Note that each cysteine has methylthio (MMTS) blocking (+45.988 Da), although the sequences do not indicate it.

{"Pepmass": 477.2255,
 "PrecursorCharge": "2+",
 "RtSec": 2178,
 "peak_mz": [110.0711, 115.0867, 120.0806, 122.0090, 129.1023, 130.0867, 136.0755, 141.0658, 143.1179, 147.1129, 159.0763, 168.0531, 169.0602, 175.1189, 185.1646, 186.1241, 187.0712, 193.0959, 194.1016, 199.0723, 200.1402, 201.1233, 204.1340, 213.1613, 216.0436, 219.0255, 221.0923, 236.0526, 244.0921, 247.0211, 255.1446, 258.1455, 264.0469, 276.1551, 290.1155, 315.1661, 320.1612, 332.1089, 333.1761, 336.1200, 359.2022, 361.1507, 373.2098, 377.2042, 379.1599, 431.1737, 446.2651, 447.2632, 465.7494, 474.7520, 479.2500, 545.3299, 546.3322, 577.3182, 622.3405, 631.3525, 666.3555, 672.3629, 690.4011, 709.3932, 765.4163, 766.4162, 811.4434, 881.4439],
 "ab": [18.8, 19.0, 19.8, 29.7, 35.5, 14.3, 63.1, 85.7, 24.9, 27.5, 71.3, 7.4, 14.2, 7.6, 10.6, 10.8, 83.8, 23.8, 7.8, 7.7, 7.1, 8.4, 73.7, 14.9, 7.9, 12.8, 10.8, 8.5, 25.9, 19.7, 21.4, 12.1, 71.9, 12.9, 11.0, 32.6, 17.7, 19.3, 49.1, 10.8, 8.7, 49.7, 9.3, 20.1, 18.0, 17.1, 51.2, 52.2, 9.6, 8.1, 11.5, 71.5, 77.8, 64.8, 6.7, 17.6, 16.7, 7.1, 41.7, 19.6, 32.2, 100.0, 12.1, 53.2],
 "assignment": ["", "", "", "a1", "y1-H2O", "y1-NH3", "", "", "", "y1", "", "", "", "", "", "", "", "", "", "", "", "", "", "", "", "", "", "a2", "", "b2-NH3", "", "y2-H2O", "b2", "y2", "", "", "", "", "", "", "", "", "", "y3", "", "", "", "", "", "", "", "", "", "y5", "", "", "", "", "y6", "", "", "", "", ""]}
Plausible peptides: {"CNIVTTEK": "99%"}
Modifications: only the fixed ones; Elemental formula: C38H68N10O14S2; Mass error: +0.7 ppm; Explained intensity: 20%; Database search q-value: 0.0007; Taxon: Rattus norvegicus; Neutral mass: 952.436 Da

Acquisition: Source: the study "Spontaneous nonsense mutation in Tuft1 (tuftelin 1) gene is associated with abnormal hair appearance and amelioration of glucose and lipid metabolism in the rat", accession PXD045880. Taxon: Rattus norvegicus. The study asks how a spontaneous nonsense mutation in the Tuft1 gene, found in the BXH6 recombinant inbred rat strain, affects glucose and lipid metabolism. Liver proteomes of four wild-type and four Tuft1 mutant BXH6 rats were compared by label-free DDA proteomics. Recorded for this sample: strain: BXH6 recombinant inbred; material: liver; genotype: Tuft1 nonsense mutant. Digestion protease: trypsin. How were the spectra acquired? On Orbitrap Exploris 480, using HCD.